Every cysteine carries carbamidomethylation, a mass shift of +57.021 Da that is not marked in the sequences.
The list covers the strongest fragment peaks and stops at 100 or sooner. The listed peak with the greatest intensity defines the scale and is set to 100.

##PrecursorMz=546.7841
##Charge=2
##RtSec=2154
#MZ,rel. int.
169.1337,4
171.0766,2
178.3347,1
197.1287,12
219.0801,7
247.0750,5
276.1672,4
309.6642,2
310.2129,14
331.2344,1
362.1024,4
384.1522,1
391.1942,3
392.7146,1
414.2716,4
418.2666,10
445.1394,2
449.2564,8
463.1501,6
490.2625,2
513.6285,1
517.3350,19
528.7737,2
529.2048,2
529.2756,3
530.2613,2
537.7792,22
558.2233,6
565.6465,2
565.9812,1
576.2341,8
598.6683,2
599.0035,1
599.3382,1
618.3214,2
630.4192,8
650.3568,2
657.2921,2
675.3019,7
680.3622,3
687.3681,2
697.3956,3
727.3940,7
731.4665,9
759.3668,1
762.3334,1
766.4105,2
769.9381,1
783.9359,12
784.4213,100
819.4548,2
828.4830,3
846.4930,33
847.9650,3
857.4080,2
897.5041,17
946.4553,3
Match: DMDTIVSLAK (high)
Calculated monoisotopic mass: 1091.5533 Da
Bond coverage: 7 of 9
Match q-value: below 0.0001
Source protein: Glycine--tRNA ligase (glyQS, P67034)
Protein positions: 4-13
Species: Staphylococcus aureus
Neutral mass: 1091.554 Da
Residues the ladder does not order: D1-M2, L8-A9
Labelled peaks: y3 = 331.23; y4 = 418.27; y5 = 517.34; y6 = 630.42; y7 = 731.47; y8 = 846.49; b2 = 247.08; b3 = 362.10; b4 = 463.15; b5 = 576.23; b6 = 675.30; b7 = 762.33; b9 = 946.46; y8-H2O = 828.48; b4-H2O = 445.14; b5-H2O = 558.22; b6-H2O = 657.29; b8-H2O = 857.41; a2 = 219.08; precursor-H2O(2+) = 537.78

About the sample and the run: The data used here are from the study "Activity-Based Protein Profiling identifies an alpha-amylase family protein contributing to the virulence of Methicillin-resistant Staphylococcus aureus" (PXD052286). Sample species: Staphylococcus aureus. Live cells labelled with biotinylated probes (2 µM) or DMSO, lysed in RIPA, streptavidin enrichment, on-bead trypsin digestion, C18 cleanup; nanoLC C18 60 min gradient, Orbitrap Exploris 480 DDA Top20; Proteome Discoverer 2.5. Sample conditions: strain: USA300 JE2; material: cells; medium: tryptic soy agar with 100 mM MgCl2; time: 24 h growth; extract: streptavidin enrichment of probe-labelled proteins. Protein digestion was performed with trypsin. Fragmentation was done with CID.